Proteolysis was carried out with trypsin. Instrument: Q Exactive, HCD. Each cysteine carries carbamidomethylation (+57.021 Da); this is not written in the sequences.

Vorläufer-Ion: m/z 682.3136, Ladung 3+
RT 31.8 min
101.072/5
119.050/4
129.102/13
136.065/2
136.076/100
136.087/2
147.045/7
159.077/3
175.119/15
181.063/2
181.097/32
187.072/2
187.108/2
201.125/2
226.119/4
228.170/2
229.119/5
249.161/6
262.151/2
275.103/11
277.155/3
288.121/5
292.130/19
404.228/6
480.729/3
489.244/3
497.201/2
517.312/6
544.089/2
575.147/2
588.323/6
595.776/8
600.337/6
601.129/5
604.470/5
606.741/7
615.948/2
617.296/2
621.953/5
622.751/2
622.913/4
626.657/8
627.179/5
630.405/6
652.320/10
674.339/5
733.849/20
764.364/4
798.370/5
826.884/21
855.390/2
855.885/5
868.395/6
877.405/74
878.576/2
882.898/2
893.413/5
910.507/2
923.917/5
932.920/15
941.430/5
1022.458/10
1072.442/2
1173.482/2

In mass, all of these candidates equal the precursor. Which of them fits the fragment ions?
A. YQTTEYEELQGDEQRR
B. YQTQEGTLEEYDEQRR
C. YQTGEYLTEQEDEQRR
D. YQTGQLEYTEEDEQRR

Option C. Matched b and y ion counts: 6 for A, 6 for B, 12 for C and 7 for D.

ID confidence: 99%
Fragment annotation: imm Q 101.072, imm Y 136.076, int TG 159.077, y(1) 175.119, int GE 187.072, int YL-CO 249.161, b(2)-NH3 275.103, int YL 277.155, int TGE 288.121, b(2) 292.130, y(7)^2 480.729, y(4) 588.323, y(9)^2 595.776, y(10)^2 652.320, y(11)^2 733.849, y(12)^2 798.370, y(13)^2 826.884, b(7) 855.390, y(14)-H2O^2 868.395, y(14)^2 877.405, y(15)-NH3^2 932.920, y(15)^2 941.430